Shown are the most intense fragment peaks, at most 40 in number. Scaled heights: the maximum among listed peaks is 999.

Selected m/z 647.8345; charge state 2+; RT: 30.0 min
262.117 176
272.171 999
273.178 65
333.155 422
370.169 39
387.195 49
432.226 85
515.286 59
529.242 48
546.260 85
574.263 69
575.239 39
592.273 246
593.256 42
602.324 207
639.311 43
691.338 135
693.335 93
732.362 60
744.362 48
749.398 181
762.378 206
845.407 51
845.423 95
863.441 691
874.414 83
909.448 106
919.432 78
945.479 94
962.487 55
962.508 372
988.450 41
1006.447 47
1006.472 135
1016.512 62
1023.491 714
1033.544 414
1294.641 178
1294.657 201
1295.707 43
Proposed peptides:
1. NFAVNFSKDPR [0.99]
Chemical formula: C58H87N17O17; Calculated mass: 1293.6466 Da; Mass error: +6.1 ppm; Bond coverage: 8 of 10; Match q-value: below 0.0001; Taxon: Chryseobacterium nematophagum; Measured neutral mass: 1293.654 Da; Order taken from the database: N1-F2, P10-R11
Peak annotations: b2 262.117, y2 272.171, b3 333.155, y3-17 370.169, y3 387.195, b4 432.226, y4 515.286, b5-17 529.242, b5 546.260, y5 602.324, parent-17^2 639.311, b6 693.335, y6-17 732.362, y6 749.398, y7-18 845.423, y7 863.441, y8-17 945.479, y8 962.508, b9-17 1006.472, y9-17 1016.512, b9 1023.491, y9 1033.544, parent 1294.657

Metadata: The sample comes from Chryseobacterium nematophagum. Recorded for this sample: material: culture supernatant (secreted proteins); time: overnight culture; extract: TCA precipitation. The sample was digested using trypsin. The experiment used timsTOF HT as its mass spectrometer.